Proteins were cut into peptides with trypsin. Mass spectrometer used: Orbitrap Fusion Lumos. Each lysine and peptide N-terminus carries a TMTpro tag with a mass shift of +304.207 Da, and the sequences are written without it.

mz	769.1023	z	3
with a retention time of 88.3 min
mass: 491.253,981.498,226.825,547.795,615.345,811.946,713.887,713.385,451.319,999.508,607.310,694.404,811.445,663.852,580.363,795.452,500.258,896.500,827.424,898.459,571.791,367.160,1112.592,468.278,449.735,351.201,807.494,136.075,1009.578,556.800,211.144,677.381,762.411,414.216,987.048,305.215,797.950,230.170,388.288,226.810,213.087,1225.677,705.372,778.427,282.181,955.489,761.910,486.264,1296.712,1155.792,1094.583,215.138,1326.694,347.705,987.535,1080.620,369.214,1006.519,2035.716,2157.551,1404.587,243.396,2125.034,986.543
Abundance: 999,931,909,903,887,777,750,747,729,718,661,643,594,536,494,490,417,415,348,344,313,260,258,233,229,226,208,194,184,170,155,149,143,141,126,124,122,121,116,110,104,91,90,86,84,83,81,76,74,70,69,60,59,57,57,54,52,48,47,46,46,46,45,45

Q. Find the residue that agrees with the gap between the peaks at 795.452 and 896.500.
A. Peak-to-peak difference 101.048; matches threonine (T), residue mass 101.048.

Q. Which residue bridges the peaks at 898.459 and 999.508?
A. Spacing 101.049 -> threonine (T), residue mass 101.048.

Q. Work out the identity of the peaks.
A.
ion	m/z
y_1+	451.319
y_2+	580.363
y_3+	694.404
y_3++	347.705
y_4+	795.452
y_5+	896.500
y_6+	1009.578
y_7+	1080.620
b_1+	468.278
b_2+	615.345
b_4+	827.424
b_5+	898.459
b_6+	999.508
b_7+	1112.592
b_8+	1225.677
b_9+	1296.712
y_3-NH3+	677.381
y_4-NH3+	778.427
b_6-H2O+	981.498
b_7-H2O+	1094.583
internal PD	213.087
internal TI	215.138
immonium Y	136.075
cleaved tag	305.215

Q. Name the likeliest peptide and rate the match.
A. {"YFPDATILALTTNEK": 0.99}

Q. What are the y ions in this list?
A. y1, y2, y3, y4, y5, y6 and y7.

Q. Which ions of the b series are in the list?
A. b1, b2, b4, b5, b6, b7, b8 and b9.

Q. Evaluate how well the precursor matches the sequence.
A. theoretical_mz=769.1027; error=-0.5 ppm.

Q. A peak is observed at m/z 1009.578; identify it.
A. m/z 1009.578 is labelled y_6+, which refers to the last 6 residues (LTTNEK), charge 1+.